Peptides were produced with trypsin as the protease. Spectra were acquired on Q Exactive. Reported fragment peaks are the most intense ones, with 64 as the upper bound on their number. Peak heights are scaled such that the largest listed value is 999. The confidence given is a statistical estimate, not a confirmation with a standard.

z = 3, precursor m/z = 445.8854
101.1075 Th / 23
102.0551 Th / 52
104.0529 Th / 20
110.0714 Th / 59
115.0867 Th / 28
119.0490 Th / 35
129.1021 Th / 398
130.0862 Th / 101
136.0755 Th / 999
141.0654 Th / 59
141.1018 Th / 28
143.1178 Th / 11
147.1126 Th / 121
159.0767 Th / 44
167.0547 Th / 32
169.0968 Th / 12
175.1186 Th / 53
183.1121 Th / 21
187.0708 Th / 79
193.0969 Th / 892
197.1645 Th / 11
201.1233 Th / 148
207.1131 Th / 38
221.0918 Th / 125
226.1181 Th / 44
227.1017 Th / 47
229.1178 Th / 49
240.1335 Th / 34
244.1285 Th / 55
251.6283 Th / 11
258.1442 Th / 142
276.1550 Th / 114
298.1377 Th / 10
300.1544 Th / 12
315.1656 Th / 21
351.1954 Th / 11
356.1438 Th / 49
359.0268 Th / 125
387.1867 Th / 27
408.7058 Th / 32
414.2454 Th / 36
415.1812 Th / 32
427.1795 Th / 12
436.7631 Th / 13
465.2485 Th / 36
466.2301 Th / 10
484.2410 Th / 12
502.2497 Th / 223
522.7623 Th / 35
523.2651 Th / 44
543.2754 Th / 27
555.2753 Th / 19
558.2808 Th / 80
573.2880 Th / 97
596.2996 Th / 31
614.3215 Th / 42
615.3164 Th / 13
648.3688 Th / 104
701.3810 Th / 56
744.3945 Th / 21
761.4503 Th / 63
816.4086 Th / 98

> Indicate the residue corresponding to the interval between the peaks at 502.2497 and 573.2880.
The residue mass of alanine (A) is 71.0371, which matches the gap of 71.0383.

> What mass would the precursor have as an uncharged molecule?
Take the m/z, subtract 1.00728, multiply what remains by 3, and you get 1334.634 Da.

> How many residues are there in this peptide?
Length: 12 residues.

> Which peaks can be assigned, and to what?
101.1075 imm K
102.0551 imm E
129.1021 y1-H2O
130.0862 y1-NH3
136.0755 imm Y
141.1018 internal AP-CO
147.1126 y1
159.0767 internal AD-CO
169.0968 internal AP
187.0708 internal AD
193.0969 a2
201.1233 internal DI-CO
221.0918 b2
227.1017 internal PE
229.1178 internal DI
244.1285 internal DK
251.6283 y4(2+)
258.1442 y2-H2O
276.1550 y2
298.1377 internal APE
300.1544 internal ADI
315.1656 internal DKA
351.1954 y6(2+)
356.1438 internal PEE
387.1867 y3-H2O
408.7058 y7(2+)
415.1812 internal ADID
427.1795 internal APEE
465.2485 y8(2+)
466.2301 b9(2+)
484.2410 y4-H2O
502.2497 y4
522.7623 y9(2+)
523.2651 y9(2+) M+1
555.2753 y5-H2O
558.2808 y10(2+)
573.2880 y5
701.3810 y6
816.4086 y7

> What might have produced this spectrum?
GYADIDKAPEEK, very strong

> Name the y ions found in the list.
y1, y2, y4, y5, y6, y7, y8, y9 and y10.